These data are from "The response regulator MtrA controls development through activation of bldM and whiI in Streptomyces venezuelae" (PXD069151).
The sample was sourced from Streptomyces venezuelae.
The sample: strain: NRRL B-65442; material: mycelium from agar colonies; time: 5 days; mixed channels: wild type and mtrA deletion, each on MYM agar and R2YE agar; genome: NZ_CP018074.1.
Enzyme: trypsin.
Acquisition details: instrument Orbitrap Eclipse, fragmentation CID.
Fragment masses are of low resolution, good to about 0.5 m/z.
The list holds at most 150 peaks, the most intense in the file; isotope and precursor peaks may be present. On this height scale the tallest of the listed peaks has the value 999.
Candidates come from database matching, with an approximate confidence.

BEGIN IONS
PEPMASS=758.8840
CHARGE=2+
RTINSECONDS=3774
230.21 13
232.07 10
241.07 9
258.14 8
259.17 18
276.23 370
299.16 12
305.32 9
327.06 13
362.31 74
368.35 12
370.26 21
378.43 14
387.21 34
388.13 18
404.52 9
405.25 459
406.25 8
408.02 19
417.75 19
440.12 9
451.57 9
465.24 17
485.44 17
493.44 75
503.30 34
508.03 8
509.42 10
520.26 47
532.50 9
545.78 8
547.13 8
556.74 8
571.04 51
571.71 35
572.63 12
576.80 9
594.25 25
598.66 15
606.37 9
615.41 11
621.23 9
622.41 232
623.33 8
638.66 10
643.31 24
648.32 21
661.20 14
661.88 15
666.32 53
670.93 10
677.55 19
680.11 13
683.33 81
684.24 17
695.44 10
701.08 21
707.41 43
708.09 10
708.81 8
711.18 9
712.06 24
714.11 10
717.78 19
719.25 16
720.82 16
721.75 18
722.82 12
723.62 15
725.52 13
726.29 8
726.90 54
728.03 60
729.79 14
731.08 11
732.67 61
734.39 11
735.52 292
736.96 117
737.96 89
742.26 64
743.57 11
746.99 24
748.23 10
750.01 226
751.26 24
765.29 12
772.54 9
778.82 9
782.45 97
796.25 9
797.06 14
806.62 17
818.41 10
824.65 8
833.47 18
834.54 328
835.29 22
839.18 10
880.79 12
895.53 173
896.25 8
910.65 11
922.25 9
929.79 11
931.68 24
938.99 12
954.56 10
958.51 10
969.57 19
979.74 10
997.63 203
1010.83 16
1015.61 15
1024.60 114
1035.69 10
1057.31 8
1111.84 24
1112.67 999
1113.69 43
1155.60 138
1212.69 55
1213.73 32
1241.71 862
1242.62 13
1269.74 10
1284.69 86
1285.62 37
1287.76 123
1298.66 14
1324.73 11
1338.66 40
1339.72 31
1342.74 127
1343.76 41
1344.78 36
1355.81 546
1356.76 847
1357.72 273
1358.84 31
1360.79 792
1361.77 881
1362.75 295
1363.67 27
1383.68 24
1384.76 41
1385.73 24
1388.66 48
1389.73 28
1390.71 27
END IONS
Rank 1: (tmtpro)-GMEIVYDETR
Confidence in the match: 99%
Close rivals: -
Mods: a TMTpro tag on the N-terminus | Calculated mass: 1515.7564 Da | Intensity explained: 46% | Bonds covered: 9 of 9 | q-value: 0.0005 | Protein match: Carbamoyl phosphate synthase large chain (carB, A0A5P2C4J1) | Measured neutral mass: 1515.753 Da | Residues whose order the peaks leave open: none
Fragment annotation: 276.23 y2; 405.25 y3; 520.26 y4; 683.33 y5; 782.45 y6; 895.53 y7; 1024.60 y8; 1155.60 y9; 362.31 b1; 493.44 b2; 622.41 b3; 735.52 b4; 834.54 b5; 997.63 b6; 1112.67 b7; 1241.71 b8; 1342.74 b9; 387.21 y3-H2O; 503.30 y4-NH3; 666.32 y5-NH3; 707.41 a4; 750.01 parent-H2O^2; 406.25 y3+i; 623.33 b3+i; 684.24 y5+i; 1113.69 b7+i; 1242.62 b8+i; 1343.76 b9+i